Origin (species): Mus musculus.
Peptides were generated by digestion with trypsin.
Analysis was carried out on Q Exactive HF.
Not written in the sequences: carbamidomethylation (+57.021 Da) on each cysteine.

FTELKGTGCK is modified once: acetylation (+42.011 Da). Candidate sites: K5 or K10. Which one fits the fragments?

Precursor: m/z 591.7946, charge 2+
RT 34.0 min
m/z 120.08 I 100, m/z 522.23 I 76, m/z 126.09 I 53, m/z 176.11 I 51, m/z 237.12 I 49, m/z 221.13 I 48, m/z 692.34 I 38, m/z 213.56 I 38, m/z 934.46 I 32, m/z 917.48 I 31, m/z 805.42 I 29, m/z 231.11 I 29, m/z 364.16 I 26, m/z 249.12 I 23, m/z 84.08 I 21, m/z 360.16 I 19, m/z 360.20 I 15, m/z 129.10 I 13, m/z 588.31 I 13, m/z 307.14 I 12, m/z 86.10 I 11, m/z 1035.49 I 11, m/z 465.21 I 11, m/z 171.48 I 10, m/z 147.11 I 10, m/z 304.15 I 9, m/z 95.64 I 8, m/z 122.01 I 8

Evidence: y2 at 307.14, y3 at 364.16 and y5 at 522.23. Fits K5. Does not fit K10. The peptide is FTELK(ac)GTGCK, with the modification on K5.

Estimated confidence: 0.99
Matched peaks:
ion	m/z
y1	147.11
y2	307.14
y3	364.16
y4	465.21
y5	522.23
y6	692.34
y7	805.42
y8	934.46
b2	249.12
y1-18	129.10
b2-18	231.11
b3-18	360.16
a2	221.13
immonium K-17	84.08
immonium L/I	86.10
immonium F	120.08
immonium K(ac)-17	126.09